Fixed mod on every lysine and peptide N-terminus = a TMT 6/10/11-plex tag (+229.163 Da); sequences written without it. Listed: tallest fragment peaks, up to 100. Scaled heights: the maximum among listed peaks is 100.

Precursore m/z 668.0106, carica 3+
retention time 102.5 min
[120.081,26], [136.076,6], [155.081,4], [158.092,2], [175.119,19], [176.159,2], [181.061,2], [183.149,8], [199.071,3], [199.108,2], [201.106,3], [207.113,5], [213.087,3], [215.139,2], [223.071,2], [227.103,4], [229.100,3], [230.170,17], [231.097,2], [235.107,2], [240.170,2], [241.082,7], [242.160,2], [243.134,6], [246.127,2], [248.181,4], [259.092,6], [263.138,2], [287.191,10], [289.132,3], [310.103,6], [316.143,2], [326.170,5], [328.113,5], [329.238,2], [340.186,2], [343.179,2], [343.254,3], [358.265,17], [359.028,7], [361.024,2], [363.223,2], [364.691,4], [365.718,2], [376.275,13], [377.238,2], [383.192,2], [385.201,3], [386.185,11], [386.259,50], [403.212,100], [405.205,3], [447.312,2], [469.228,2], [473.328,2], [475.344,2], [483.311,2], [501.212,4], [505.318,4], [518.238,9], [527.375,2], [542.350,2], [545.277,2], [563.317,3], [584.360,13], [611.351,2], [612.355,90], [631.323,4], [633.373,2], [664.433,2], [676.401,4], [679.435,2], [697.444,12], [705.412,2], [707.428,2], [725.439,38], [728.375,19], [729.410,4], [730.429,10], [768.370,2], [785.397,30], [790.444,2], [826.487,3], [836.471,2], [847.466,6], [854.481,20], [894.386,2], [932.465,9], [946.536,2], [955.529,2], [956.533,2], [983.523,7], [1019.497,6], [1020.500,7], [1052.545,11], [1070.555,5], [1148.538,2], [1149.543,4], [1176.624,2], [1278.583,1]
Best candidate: GVPEIEESFGPIDPMR, confident, 99%
Molecular formula: C86[13C]4H141N20[15N]O28S; Calculated mass: 2001.0080 Da; Mass error: +1.0 ppm; Backbone bonds with an ion: 14 of 15; Protein: IP09938p (Jhbp11, Q9VB77); Position in protein: 58-73; Protein's organism: Drosophila melanogaster
Matched peaks:
  120.081 imm(F)
  155.081 int GP
  158.092 y1-17
  175.119 y1
  199.108 int PE-28
  201.106 int PM-28
  207.113 int SF-28
  213.087 int DP
  215.139 int EI-28
  227.103 int PE
  229.100 int PM
  230.170 whole tag
  231.097 int EE-28
  235.107 int SF
  241.082 int EE-18
  243.134 int EI
  259.092 int EE
  287.191 b1
  289.132 y2-17
  326.170 int VPE
  340.186 int PEI
  358.265 a2
  364.691 y6^2
  383.192 int GPID
  385.201 y3-18
  386.185 y3-17
  386.259 b2
  403.212 y3
  469.228 int PEIE
  483.311 b3
  501.212 y4-17
  518.238 y4
  584.360 a4
  612.355 b4
  631.323 y5
  697.444 a5
  707.428 b5-18
  725.439 b5
  728.375 y6
  768.370 y7-17
  785.397 y7
  826.487 a6
  836.471 b6-18
  854.481 b6
  932.465 y8
  955.529 a7
  983.523 b7
  1019.497 y9
  1020.500 y9 M+1
  1052.545 b8-18
  1070.555 b8
  1148.538 y10

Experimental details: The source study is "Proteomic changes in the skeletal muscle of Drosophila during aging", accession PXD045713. The sample derives from Drosophila melanogaster. Digestion of the proteins employed trypsin. Spectra were recorded on Orbitrap Fusion using HCD fragmentation.